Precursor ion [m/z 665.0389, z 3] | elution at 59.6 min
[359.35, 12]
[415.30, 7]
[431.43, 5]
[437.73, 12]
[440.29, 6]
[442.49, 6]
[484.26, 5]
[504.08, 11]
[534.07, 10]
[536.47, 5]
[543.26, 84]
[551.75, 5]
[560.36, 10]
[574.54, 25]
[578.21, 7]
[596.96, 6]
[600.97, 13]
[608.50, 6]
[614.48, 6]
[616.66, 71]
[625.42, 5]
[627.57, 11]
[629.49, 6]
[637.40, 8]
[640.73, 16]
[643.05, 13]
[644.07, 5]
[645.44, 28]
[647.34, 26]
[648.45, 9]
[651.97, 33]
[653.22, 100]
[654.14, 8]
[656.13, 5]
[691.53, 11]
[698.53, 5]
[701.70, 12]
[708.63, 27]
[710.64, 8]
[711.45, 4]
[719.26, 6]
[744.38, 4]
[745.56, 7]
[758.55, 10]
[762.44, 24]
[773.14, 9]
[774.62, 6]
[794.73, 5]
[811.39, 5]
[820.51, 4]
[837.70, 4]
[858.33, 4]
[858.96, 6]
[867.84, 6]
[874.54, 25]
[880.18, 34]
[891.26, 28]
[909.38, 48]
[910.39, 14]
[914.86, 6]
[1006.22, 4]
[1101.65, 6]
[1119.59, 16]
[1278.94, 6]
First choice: AYTLELAFPITQANTVLK
Match probability: 99%
Could also be: nothing close
Molecular formula: C93H149N21O27
Monoisotopic mass: 1992.0932 Da
Bonds covered: 11 of 17
Observed mass: 1992.095 Da
Order taken from the database: A1-Y2, T3-L4, T11-Q12, N14-T15, V16-K18
Identified fragments:
359.35	y3+
437.73	y8++
504.08	b9++
534.07	y10-H2O++
543.26	y10++
560.36	b10++ or b5-H2O+
574.54	y5+
578.21	b5+
616.66	y11++
627.57	y6-H2O+
643.05	y12-H2O++
645.44	y6+
651.97	y12++
691.53	b6+
701.70	b13-H2O++
708.63	y13++
710.64	b13++
744.38	b7-H2O+
758.55	b14-H2O++
762.44	b7+
773.14	y14++
874.54	y8+
880.18	y16++
909.38	b8+
910.39	b8+ 13C
1101.65	b10-H2O+
1119.59	b10+

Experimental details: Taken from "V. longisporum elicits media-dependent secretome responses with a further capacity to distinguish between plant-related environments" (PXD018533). Biological source: Verticillium longisporum. Conditions of this sample: strain: Vl43; material: culture supernatant (exoproteome); medium: simulated xylem medium; time: 4 days in test medium after 4 days pre-culture. The enzyme used for digestion was trypsin. Instrument and fragmentation method: LTQ Orbitrap Velos, CID. The fragment scans are low resolution (about ±0.5 m/z).